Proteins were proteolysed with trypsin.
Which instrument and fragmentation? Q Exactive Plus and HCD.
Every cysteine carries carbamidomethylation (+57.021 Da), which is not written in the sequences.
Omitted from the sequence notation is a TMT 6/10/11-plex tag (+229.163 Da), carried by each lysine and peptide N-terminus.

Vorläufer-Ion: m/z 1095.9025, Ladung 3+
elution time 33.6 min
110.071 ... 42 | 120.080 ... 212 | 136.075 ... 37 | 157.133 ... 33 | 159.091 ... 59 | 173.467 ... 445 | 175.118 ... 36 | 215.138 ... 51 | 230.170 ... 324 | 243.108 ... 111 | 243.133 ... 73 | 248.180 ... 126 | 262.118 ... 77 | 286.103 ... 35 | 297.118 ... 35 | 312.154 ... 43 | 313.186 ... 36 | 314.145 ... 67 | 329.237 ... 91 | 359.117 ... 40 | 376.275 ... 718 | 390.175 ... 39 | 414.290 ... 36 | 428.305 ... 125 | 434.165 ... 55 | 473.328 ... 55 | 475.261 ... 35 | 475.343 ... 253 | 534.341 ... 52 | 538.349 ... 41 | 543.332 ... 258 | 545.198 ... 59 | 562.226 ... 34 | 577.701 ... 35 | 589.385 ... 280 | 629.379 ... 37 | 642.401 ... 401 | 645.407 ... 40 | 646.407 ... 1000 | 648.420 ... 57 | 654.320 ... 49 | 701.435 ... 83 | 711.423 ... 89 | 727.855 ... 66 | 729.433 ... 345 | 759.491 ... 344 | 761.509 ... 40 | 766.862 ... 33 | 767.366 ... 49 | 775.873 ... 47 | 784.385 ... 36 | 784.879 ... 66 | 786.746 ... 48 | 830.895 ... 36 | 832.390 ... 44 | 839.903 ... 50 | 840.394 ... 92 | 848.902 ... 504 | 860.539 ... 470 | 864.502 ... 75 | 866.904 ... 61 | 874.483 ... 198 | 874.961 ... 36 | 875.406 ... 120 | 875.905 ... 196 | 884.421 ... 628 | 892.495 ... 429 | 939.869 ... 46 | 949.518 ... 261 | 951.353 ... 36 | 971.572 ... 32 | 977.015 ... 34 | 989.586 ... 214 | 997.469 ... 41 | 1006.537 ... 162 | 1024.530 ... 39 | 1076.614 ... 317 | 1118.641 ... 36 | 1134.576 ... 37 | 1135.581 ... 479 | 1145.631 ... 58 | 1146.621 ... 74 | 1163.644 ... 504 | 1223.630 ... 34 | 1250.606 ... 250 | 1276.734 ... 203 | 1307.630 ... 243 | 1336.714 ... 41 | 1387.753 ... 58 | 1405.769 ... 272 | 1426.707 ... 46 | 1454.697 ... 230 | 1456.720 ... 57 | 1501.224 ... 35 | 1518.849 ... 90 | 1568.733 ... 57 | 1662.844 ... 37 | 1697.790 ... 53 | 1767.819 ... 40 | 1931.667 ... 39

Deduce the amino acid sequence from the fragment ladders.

The precursor at m/z 1095.9025, charge 3+, has a neutral mass of 3284.686 Da.

y ions in order from the C-terminus, measured from water plus a proton (19.018):
y1 376.275: +357.257 = K(+229.16)
y2 475.343: +99.068 = V
y3 589.385: +114.042 = N
y4 646.407: +57.022 = G
y5 759.491: +113.084 = L/I
y6 860.539: +101.048 = T
y7 989.586: +129.047 = E
y8 1076.614: +87.028 = S
y9 1163.644: +87.030 = S
y10 1276.734: +113.090 = L/I
y11 1405.769: +129.035 = E
y12 1518.849: +113.080 = L/I
What is left from the last y ion to MH+: 1766.84 = residues left unassigned

The b ions, taken from the N-terminus, build up from a proton (1.007):
b1 329.237: +328.230 = V with the terminal +229.16
b2 428.305: +99.068 = V
b3 543.332: +115.027 = D
b4 642.401: +99.069 = V
b5 729.433: +87.032 = S
b6 892.495: +163.062 = Y
b7 949.518: +57.023 = G
b8 1006.537: +57.019 = G
b9 1135.581: +129.044 = E
b10 1250.606: +115.025 = perhaps D
b11 1307.630: +57.024 = G
b12 1454.697: +147.067 = F
b13 1568.733: +114.036 = N
b15 1767.819: +199.086 = a mass that would fit A + Q

Reading, N- to C-terminus: VVDVSYGGE[gap 115.025]GFN[gap 199.086]LELSSETLGNVK (unresolved stretches are given as masses). Mass does not tell L from I, so L stands for either.

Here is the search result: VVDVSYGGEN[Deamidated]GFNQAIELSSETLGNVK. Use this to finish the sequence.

115.025 = N[Deamidated] (calculated 115.027)
199.086 = QA (calculated 199.096)
Calculated mass 3284.682 Da; observed 3284.686 Da.

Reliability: 99%
What each peak is:
ion	m/z
imm(F)	120.08
imm(Y)	136.08
int TL	215.14
intact tag	230.17
int NQ	243.11
int IE	243.13
int FN	262.12
int QAI	313.19
int NQA	314.15
b1	329.24
int GGEN[Deamidated]	359.12
y1	376.28
int FNQ	390.18
b2	428.31
int N[Deamidated]GFN	434.17
y2	475.34
b3	543.33
y3	589.39
y4-NH3	629.38
b4	642.40
y4	646.41
a5	701.44
b5-H2O	711.42
b5	729.43
y5	759.49
y6	860.54
a6	864.50
b6-H2O	874.48
b6	892.50
b7	949.52
y7-H2O	971.57
y7	989.59
b8	1006.54
y8	1076.61
b9	1135.58
y9-H2O	1145.63
y9-NH3	1146.62
y9	1163.64
b10	1250.61
y10	1276.73
b11	1307.63
y11-H2O	1387.75
y11	1405.77
a12	1426.71
b12	1454.70
y12	1518.85
b13	1568.73
b15	1767.82